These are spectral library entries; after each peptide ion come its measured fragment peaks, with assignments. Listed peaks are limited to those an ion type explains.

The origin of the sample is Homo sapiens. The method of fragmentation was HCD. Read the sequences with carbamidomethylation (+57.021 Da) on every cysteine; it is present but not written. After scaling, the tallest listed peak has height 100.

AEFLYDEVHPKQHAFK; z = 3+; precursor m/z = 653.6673
110.072 39 imm(H)
120.082 100 imm(F)
129.103 50 y(1)-H2O
130.087 30 y(1)-NH3
136.077 86 imm(Y)
147.114 40 y(1)
173.093 67 a(2)
183.114 18 y(3)^2
201.088 96 b(2)
294.183 17 y(2)
344.147 19 internal-DEV
348.159 37 b(3)
408.143 16 internal-YDE
507.211 14 internal-YDEV
562.314 19 internal-PKQHA
610.831 16 y(10)^2
630.333 16 y(5)
709.381 24 internal-PKQHAF
749.887 27 y(12)^2
750.384 37 y(12)^2 13C
855.490 67 y(7)
992.538 20 y(8)
Confidence in the match: very high, 99%

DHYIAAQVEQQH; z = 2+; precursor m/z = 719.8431
110.072 10 imm(H)
156.078 24 y(1)
225.100 9 a(2)
253.095 100 b(2)
266.125 5 y(2)-H2O
284.136 5 y(2)
398.150 7 b(3)-H2O
416.159 71 b(3)
529.237 13 b(4)
541.241 10 y(4)
671.321 8 b(6)
839.409 9 y(7)
910.441 41 y(8)
1023.536 23 y(9)
1186.588 11 y(10)
Confidence in the match: very high, 99%

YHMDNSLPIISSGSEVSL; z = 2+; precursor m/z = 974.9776
136.077 7 imm(Y)
187.109 12 internal-VS
211.146 8 internal-LP
219.135 17 y(2)
301.131 11 b(2)
318.206 10 y(3)
447.255 4 y(4)
591.295 9 y(6)
660.321 8 y(7)-H2O
661.242 4 b(5)
678.333 15 y(7)
743.349 4 b(14)-NH3^2
748.282 11 b(6)
765.367 46 y(8)
807.378 21 b(15)-H2O^2
816.377 17 b(15)^2
833.370 15 a(7)
843.348 31 b(7)-H2O
861.363 100 b(7)
865.909 21 b(16)^2
878.456 13 y(9)
900.425 11 b(17)-H2O^2
966.461 4 precursor-NH3^2
1071.499 31 b(9)
1088.593 48 y(11)
1184.584 55 b(10)
1271.623 11 b(11)
Confidence in the match: very high, 99%

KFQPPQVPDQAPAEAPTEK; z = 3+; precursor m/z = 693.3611
120.081 18 imm(F)
129.103 13 y(1)-H2O
141.103 6 internal-AP-CO
147.113 7 y(1)
169.098 8 internal-AP
195.113 7 internal-PP
213.088 8 internal-PD
226.120 13 internal-QP
276.134 10 internal-FQ
298.142 7 internal-PAE
323.173 11 internal-QPP
325.189 10 internal-PQV
341.147 24 internal-PDQ
369.179 7 internal-APAE
386.220 6 b(3)-H2O
404.232 17 b(3)
412.185 12 internal-PDQA
421.718 52 y(8)^2
456.247 5 y(4)-H2O
474.257 31 y(4)
545.296 19 y(5)
618.827 14 b(11)^2
627.306 13 y(12)^2
634.322 7 internal-PPQVPD
674.337 13 y(6)
726.395 18 b(6)
745.376 16 y(7)
808.439 7 b(7)-NH3
825.467 38 b(7)
837.920 11 y(16)^2
838.423 13 y(16)^2 13C
842.429 100 y(8)
913.474 15 y(9)
1037.540 5 b(9)
1236.654 11 b(11)
1253.606 10 y(12)
Confidence in the match: very high, 99%

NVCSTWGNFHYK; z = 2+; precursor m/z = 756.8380
110.071 8 imm(H)
129.102 6 y(1)-H2O
130.086 4 y(1)-NH3
133.043 18 imm(C(cam))
147.113 6 y(1)
159.091 5 imm(W)
186.124 100 a(2)
214.118 26 b(2)
220.074 5 internal-CS-CO
248.069 6 internal-CS
273.134 4 internal-HY-CO
285.134 6 internal-FH
301.129 17 internal-HY
310.176 17 y(2)
331.106 9 internal-CST-H2O
349.117 5 internal-CST
357.122 5 b(3)-NH3
374.149 14 b(3)
399.177 3 internal-NFH
447.234 25 y(3)
448.196 3 internal-FHY
456.198 8 internal-GNFH
562.239 3 internal-NFHY
594.305 9 y(4)
708.344 4 y(5)
765.367 32 y(6)
951.443 20 y(7)
1052.492 12 y(8)
1139.523 22 y(9)
1282.534 7 y(10)-NH3
1299.551 22 y(10)
Confidence in the match: very high, 99%